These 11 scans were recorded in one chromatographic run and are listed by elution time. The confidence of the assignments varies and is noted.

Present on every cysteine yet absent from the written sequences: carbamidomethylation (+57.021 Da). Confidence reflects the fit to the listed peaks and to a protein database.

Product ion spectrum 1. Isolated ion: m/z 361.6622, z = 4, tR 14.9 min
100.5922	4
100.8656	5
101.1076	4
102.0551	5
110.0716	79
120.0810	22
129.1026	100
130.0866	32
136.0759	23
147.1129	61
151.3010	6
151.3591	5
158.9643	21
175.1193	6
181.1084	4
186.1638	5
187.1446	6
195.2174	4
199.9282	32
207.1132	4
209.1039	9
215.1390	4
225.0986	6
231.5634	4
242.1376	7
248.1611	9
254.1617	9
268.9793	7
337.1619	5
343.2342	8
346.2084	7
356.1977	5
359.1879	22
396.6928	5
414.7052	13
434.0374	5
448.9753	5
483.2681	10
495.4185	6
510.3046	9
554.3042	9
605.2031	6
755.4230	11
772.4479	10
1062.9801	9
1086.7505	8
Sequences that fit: none found

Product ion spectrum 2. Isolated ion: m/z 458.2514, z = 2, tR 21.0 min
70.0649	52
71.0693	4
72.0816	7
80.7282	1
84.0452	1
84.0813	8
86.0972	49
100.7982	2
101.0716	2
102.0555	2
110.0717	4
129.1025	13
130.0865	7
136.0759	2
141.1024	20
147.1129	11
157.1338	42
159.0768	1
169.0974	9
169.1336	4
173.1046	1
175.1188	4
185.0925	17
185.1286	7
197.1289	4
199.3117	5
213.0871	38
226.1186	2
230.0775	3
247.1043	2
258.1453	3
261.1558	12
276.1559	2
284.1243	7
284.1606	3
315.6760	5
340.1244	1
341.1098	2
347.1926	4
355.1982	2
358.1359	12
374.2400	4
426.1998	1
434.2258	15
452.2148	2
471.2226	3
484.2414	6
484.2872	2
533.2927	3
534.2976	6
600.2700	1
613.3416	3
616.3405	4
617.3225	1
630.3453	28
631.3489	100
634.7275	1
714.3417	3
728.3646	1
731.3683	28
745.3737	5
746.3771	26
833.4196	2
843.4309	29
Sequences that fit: unassigned
Seems to contain ions of: APDPVSAEK, 2+, precursor 457.24. Ions: y(1) 147.1129, b(2) 169.0974, y(2) 276.1559, b(3) 284.1243, y(3) 347.1926, y(4) 434.2258, y(5) 533.2927, y(6) 630.3453, y(7) 745.3737

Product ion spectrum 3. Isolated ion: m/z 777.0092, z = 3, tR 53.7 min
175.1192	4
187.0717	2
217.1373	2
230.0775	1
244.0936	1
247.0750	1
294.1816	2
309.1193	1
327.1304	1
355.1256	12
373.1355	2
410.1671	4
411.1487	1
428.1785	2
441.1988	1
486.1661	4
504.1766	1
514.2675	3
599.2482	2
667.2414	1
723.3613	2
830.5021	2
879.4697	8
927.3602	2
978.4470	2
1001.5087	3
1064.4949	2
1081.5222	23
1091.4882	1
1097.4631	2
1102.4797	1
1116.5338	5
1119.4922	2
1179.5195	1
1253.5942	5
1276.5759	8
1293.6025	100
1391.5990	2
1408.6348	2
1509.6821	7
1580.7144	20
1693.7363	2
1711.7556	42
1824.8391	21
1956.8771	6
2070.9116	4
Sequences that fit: unassigned
Seems to contain ions of: EGADMLMATDPDSDRFACAVR, 3+, precursor 776.67. Ions: y(1) 175.1192, b(2) 187.0717, b(4) 373.1355, b(5) 504.1766, y(6) 723.3613, y(9) 1081.5222, y(11) 1293.6025, y(12) 1408.6348, y(13) 1509.6821, y(14) 1580.7144, y(15) 1711.7556, y(16) 1824.8391, y(18) 2070.9116

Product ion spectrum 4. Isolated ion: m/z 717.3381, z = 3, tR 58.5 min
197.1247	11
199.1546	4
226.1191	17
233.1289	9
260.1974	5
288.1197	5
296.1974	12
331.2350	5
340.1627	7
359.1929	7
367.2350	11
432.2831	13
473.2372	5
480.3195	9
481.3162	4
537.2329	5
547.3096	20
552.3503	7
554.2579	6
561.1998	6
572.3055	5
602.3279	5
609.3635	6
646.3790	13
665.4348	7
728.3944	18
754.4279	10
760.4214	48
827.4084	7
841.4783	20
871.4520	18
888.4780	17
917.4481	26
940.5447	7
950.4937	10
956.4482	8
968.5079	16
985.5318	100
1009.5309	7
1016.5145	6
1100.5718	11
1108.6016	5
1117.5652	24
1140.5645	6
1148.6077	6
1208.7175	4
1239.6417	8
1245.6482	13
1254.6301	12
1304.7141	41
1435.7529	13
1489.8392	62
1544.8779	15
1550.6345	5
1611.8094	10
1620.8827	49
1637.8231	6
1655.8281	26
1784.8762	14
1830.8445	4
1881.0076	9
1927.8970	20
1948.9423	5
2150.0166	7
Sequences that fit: no peptide assigned
Seems to contain ions of: GKPVVALESTIISHGMPYPQNVDTALK, 4+, precursor 717.14. Ions: y(2) 260.1974, y(3) 331.2350, y(4) 432.2831, b(5) 481.3162, y(5) 547.3096, b(6) 552.3503, y(6) 646.3790, b(7) 665.4348, y(7) 760.4214, y(8) 888.4780, y(9) 985.5318, b(12) 1208.7175, y(11) 1245.6482, b(15) 1489.8392, b(16) 1620.8827

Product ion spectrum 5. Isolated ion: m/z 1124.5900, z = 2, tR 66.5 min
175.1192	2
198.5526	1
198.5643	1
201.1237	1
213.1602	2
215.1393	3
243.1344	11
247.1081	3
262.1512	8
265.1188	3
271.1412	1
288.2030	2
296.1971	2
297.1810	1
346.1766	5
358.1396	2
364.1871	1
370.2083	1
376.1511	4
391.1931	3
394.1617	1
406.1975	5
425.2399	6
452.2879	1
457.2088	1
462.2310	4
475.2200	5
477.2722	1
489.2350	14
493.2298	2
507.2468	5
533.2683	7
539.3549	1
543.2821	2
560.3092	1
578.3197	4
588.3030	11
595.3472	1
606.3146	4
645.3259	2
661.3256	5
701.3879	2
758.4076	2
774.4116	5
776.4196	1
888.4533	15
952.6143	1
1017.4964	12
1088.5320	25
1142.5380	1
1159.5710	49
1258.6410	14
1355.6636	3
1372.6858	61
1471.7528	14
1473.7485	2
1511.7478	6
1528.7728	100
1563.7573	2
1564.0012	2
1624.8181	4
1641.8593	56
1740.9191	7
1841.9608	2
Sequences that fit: no peptide assigned

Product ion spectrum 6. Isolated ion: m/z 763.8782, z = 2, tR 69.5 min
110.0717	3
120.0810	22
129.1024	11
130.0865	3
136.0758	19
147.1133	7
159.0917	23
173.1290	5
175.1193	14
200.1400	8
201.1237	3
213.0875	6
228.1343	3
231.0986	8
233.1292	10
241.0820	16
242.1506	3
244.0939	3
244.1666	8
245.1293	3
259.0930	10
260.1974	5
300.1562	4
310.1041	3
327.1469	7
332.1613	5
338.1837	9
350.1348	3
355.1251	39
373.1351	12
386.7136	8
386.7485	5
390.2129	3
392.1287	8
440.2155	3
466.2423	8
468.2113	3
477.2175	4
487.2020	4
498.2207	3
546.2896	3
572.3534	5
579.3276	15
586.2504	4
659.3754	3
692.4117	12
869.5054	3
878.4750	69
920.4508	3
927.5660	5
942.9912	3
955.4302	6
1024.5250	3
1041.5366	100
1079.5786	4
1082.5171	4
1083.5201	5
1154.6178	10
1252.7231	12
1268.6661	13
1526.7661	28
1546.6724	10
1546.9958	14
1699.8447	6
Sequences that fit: unidentified

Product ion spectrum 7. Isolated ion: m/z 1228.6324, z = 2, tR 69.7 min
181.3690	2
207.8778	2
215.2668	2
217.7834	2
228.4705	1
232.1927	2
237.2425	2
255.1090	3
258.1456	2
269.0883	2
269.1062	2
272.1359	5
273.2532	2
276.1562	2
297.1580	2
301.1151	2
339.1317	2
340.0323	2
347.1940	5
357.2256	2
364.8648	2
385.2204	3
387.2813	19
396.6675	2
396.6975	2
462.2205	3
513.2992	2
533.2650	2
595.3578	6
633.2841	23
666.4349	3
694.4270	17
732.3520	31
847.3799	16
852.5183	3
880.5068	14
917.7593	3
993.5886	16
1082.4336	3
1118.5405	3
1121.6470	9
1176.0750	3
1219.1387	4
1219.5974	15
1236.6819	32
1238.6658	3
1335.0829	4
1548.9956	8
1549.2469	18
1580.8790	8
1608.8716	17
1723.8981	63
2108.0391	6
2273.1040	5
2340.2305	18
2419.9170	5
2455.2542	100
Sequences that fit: not identified
Seems to contain ions of: DRIPIVWLQDTTGIDVGNDAEK, 2+, precursor 1228.13. Ions: b(2) 272.1359, y(2) 276.1562, y(3) 347.1940, b(3) 385.2204, y(4) 462.2205, b(5) 595.3578, y(6) 633.2841, b(6) 694.4270, y(7) 732.3520, y(8) 847.3799, b(7) 880.5068, b(8) 993.5886, b(9) 1121.6470, b(10) 1236.6819, b(14) 1608.8716, b(15) 1723.8981, y(21) 2340.2305

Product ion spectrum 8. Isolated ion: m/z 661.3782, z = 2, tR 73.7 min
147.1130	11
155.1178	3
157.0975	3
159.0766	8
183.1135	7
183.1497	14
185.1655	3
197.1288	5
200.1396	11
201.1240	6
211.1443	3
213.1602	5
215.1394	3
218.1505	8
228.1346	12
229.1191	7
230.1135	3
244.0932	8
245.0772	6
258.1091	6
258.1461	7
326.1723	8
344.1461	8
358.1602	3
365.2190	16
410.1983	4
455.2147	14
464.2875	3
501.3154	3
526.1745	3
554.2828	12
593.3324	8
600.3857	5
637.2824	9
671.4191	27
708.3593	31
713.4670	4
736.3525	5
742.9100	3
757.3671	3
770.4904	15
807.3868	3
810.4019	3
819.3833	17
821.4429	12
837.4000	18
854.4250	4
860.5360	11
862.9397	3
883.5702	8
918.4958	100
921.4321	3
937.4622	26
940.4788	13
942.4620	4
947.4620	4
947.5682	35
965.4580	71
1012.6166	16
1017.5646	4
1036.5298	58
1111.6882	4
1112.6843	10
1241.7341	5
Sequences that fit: unassigned

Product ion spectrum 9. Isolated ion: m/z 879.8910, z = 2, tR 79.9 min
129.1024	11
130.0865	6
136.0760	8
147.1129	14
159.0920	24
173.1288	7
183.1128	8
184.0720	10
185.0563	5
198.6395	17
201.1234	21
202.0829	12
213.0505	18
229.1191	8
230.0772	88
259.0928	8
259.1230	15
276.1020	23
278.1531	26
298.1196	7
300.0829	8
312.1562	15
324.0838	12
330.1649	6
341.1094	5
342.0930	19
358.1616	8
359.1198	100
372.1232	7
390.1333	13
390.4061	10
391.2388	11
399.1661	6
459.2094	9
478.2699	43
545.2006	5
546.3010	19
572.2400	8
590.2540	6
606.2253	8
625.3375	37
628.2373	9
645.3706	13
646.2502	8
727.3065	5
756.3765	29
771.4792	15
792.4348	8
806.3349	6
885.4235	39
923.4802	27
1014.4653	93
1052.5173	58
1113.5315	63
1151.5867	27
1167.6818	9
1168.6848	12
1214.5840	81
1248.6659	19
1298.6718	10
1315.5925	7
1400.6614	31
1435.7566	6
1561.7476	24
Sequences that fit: no peptide assigned

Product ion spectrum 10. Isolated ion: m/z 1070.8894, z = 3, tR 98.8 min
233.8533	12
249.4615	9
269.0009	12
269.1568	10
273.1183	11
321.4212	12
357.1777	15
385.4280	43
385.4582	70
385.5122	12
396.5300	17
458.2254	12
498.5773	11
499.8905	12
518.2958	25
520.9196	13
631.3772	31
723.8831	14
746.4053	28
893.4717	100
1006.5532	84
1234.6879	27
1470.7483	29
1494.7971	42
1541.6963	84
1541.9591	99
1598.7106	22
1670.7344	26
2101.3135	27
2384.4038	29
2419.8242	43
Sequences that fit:
- TLGGEISTLSTSAQAVAENFNIIFDLSGQVK: 60%
- anything else: 40%
Peak identities:
* 273.1183 = internal SGQ
* 357.1777 = internal LGGE
* 458.2254 = b(5)
* 518.2958 = y(5)
* 631.3772 = y(6)
* 746.4053 = y(7)
* 893.4717 = y(8)
* 1006.5532 = y(9)
* 1494.7971 = y(13)

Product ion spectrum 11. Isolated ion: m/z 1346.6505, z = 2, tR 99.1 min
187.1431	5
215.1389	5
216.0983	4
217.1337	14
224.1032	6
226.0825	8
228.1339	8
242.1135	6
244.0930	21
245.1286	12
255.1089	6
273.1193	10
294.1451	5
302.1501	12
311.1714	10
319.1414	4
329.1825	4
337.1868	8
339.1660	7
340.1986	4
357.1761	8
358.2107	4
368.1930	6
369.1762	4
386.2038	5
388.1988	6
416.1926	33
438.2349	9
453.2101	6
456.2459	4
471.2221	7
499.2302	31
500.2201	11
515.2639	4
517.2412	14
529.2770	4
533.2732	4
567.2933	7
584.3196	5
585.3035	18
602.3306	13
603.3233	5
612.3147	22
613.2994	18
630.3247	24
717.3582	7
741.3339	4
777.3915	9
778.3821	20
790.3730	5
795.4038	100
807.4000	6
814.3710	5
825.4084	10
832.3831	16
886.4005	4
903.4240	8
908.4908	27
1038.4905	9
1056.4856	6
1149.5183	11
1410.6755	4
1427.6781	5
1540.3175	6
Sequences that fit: unidentified

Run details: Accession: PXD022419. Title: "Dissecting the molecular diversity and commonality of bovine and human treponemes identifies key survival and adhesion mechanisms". Sample details: organism: Treponema phagedenis; material: cell pellet. Proteins were proteolysed with trypsin. The peptides were measured on Q Exactive.